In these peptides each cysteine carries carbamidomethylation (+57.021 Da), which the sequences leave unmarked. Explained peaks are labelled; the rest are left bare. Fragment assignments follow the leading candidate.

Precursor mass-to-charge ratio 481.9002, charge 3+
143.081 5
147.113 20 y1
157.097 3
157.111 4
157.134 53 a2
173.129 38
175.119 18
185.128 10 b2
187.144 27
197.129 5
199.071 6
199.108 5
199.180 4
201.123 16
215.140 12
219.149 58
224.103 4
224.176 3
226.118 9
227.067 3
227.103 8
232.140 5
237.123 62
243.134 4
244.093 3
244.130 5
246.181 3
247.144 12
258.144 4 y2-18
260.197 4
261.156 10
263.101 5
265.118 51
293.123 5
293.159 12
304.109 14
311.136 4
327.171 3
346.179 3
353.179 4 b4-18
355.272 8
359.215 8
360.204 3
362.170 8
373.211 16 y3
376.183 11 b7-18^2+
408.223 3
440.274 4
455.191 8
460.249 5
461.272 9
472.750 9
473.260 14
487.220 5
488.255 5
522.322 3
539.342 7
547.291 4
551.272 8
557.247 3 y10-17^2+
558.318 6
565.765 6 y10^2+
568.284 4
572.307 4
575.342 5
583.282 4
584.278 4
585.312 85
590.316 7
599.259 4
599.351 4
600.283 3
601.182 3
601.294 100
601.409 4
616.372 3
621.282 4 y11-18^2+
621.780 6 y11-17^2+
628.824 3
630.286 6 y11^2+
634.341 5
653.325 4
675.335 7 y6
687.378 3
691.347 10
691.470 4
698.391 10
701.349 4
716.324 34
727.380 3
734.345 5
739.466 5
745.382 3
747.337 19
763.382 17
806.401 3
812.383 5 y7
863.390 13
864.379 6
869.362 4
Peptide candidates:
#1 AIEGFNHSSQPEK: good
PTMs: none; Precursor mass error: -0.2 ppm; Intensity explained: 14%; Protein: UDP-N-acetylhexosamine pyrophosphorylase (UAP1, F1MJP7); Taxon: Bos taurus; Residues whose order the peaks leave open: A1-I2, G4-N6, S8-Q10, P11-E12

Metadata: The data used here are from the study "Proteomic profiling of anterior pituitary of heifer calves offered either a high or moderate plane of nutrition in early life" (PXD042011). The sample comes from Bos taurus. The sample: material: anterior pituitary; time: 21 weeks of age. Proteolytic enzyme: trypsin. Spectra from Q Exactive HF, fragmentation method HCD.